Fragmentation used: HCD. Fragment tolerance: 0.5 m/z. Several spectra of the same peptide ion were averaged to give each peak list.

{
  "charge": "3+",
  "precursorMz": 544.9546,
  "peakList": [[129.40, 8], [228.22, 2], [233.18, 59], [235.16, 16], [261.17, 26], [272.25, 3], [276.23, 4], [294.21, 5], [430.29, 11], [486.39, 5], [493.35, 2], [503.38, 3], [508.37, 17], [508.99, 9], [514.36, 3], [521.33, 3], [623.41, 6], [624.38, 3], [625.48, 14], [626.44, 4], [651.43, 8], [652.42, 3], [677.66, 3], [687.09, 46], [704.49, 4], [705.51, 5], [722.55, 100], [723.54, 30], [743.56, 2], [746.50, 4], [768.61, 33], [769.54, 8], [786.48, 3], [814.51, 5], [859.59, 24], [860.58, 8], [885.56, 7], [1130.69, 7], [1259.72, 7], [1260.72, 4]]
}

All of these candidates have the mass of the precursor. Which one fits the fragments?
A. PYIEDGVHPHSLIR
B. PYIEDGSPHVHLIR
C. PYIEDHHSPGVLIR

Selected: A, PYIEDGVHPHSLIR. Compare the matched b and y ions: 11 for A, 8 for B and 7 for C.

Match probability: 0.99
Peaks accounted for: [(625.48, "y5"), (722.55, "y6"), (859.59, "y7"), (430.29, "y7 2+"), (508.37, "y9 2+"), (1130.69, "y10"), (1259.72, "y11"), (687.09, "y12 2+"), (768.61, "y13 2+"), (261.17, "b2"), (503.38, "b4"), (704.49, "y6-H2O"), (705.51, "y6-NH3"), (233.18, "a2"), (626.44, "y5 iso1"), (723.54, "y6 iso1"), (860.58, "y7 iso1"), (1260.72, "y11 iso1")]